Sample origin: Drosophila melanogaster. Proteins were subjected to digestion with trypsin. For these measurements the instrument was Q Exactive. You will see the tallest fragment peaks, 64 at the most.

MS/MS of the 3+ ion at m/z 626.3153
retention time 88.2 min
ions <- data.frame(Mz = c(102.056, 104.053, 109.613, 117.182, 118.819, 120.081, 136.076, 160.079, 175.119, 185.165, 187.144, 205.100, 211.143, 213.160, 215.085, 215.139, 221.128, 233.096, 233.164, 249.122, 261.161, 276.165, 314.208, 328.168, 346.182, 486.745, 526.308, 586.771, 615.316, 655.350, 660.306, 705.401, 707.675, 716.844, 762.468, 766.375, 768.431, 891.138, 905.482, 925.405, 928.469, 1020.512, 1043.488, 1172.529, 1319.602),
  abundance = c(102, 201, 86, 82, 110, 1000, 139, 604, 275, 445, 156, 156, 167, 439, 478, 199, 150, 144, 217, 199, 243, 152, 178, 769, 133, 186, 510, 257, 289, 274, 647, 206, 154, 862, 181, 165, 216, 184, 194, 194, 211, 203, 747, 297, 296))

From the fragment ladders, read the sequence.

Charge 3+ and m/z 626.3153 put the neutral mass of the precursor at 1875.924 Da.

With water plus a proton (19.018) as the starting point, the y ladder from the C-terminus reads:
y1 175.119: +156.101 = R
y2 276.165: +101.046 = T
y4 526.308: +250.143 = a gap, perhaps H + L/I
y5 655.350: +129.042 = E
y6 768.431: +113.081 = L/I
y7 928.469: +160.038 = C(+57.02)
y8 1043.488: +115.019 = D
y9 1172.529: +129.041 = E
y10 1319.602: +147.073 = F
Gap from the last y ion to MH+: 557.33 = a gap that this step does not resolve

b series, reading in from the N-terminus, initial value a proton (1.007):
b2 233.096: +232.089 = a gap, perhaps M + T
b3 346.182: +113.086 = L/I
b(n) 705.401: +359.219 = a gap that this step does not resolve

The complement of y 1319.602 lies 212.15 from b 346.182: a gap, perhaps L/I + V

So far the sequence reads {232.089}L{212.15}FEDC[Carbamidomethyl]LE{250.143}TR, with masses in place of the unread parts. Mass does not tell L from I, so L stands for either.

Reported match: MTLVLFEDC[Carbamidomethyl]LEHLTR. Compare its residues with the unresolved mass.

Gap 232.089 -> MT (232.088)
Gap 212.15 -> VL (212.152)
Gap 250.143 -> HL (250.143)
Whole peptide: calculated 1875.922 Da, measured 1875.924.

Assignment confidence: 99%
Fragment annotation: F immonium (120.081); y11 2+ (716.844); b3-H2O (328.168); y8 (1043.488); y10 2+ (660.306); y4 (526.308); b2-H2O (215.085); int LV-CO (185.165); int LV (213.160); y9 (1172.529); y10 (1319.602); y1 (175.119); y5 (655.350); y9 2+ (586.771); int LF (261.161); int LF-CO (233.164); y6 (768.431); y7 (928.469); b6 (705.401); M immonium (104.053); int TL (215.139); int TLV (314.208); y12 2+ (766.375); int TL-CO (187.144); a2 (205.100); y2 (276.165); b2 (233.096); b3 (346.182); E immonium (102.056)